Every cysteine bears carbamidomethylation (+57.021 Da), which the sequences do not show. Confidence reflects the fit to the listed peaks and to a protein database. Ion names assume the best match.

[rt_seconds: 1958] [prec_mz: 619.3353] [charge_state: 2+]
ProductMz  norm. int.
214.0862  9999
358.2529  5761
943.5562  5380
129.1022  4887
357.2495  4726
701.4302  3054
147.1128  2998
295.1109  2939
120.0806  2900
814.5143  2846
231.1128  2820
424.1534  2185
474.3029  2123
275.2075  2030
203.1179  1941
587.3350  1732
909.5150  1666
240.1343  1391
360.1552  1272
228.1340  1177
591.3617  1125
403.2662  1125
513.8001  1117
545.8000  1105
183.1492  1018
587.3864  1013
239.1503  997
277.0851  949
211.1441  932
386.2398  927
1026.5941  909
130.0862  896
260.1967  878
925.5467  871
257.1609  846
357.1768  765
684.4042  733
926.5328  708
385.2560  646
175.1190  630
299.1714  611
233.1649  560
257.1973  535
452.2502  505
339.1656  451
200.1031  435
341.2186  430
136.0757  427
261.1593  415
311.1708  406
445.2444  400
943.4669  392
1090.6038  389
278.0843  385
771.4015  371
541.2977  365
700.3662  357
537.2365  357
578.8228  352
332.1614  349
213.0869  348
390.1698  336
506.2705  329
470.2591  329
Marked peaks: 147.1128 y1 +K, 275.2075 y2 +K, 403.2662 y3 +Q, 474.3029 y4 +A, 587.3864 y5 +L, 701.4302 y6 +N, 814.5143 y7 +L, 943.5562 y8 +E, 545.8000 y9++ +M(+15.99), 295.1109 b2 +FM(+15.99), 424.1534 b3 +E, 537.2365 b4 +L, 129.1022 y1-H2O, 130.0862 y1-NH3, 257.1973 y2-H2O, 385.2560 y3-H2O, 386.2398 y3-NH3, 684.4042 y6-NH3, 925.5467 y8-H2O, 926.5328 y8-NH3, 1026.5941 y9-CH4SO, 513.8001 y9-CH4SO++, 231.1128 b2-CH4SO, 360.1552 b3-CH4SO, 700.3662 b6-CH4SO, 771.4015 b7-CH4SO, 587.3350 p-CH4SO++, 299.1714 int. NLA, 339.1656 int. ELN-H2O, 341.2186 int. LNL, 357.1768 int. ELN, 390.1698 int. M(+15.99)EL, 470.2591 int. ELNL, 120.0806 imm(F)
Assignment: FM(+15.99)ELNLAQKK [firm]
Elemental formula: C55H92N14O16S
Precursor mass error: +1.9 ppm
Explained intensity: 56%
Bond coverage: 9 of 9
Protein: Prefoldin subunit 3 (VBP1, P61758)
Organism: Homo sapiens

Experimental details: Species: Homo sapiens. Digestion of the proteins employed trypsin. Fragmented using HCD.